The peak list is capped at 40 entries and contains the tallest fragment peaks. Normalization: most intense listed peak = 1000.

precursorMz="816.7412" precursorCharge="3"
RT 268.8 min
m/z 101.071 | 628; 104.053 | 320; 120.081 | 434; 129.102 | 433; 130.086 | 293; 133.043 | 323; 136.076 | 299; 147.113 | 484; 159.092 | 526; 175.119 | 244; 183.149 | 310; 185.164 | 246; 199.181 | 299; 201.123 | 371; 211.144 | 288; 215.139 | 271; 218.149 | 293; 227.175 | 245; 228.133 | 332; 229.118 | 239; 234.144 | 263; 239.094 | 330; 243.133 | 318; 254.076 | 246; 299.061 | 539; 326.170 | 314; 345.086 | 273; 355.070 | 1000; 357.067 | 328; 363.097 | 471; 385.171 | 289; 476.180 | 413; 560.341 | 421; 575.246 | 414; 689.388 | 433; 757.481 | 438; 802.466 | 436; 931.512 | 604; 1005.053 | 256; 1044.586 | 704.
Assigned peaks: 147.113: y1; 218.149: y2; 560.341: y5; 689.388: y6; 802.466: y7; 931.512: y8; 1044.586: y9; 363.097: b3; 476.180: b4; 575.246: b5; 129.102: y1-H2O; 130.086: y1-NH3; 201.123: y2-NH3; 345.086: b3-H2O; 101.071: imm Q; 104.053: imm M; 133.043: imm C(cam)
Potential peptides:
1. DSC[+57.0215]LVQEDMVQVLELETQLAK	99%
Monoisotopic mass: 2447.1924 Da | Share of listed intensity explained: 48% | Protein match: Membrane metallo-endopeptidase-like 1 (MMEL1, Q495T6) | Protein positions: 297-317 | Precursor neutral mass: 2447.202 Da | Residues the ladder does not order: D1-C3, Q6-V12, T17-L19

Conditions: The sample under study is from Homo sapiens. Experimental condition: material: ejaculated spermatozoa. The digest was prepared with trypsin. Fragmented using HCD.